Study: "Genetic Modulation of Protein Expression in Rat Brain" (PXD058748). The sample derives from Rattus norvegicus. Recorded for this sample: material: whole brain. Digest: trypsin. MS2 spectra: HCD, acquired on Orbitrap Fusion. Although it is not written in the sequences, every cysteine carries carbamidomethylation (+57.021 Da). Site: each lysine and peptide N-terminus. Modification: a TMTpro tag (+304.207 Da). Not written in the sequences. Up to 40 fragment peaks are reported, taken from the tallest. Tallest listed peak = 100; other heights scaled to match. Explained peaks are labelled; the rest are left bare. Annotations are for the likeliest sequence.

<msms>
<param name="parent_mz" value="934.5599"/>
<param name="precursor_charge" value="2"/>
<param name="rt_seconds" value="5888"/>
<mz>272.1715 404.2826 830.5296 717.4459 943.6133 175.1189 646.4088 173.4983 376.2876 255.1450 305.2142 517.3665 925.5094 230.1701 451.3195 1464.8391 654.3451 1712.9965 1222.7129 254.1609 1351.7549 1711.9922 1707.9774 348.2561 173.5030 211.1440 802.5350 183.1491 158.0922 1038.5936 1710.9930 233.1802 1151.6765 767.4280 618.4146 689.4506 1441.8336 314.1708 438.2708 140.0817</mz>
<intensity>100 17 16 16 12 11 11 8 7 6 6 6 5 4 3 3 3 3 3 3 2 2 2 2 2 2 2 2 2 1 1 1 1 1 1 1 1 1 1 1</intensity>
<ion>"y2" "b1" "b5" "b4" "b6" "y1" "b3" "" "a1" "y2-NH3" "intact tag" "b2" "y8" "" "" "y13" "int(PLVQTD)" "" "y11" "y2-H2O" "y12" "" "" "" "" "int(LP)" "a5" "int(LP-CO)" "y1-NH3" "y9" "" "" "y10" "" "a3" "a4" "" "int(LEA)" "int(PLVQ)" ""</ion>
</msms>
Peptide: VLEAILPLVQTDPR
Probability correct: 0.99
PTMs: only the fixed ones | Calculated monoisotopic mass: 1867.1103 Da | Explained intensity: 88% | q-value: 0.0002 | Neutral mass: 1867.105 Da | Order not fixed by the main ion series: P7-D12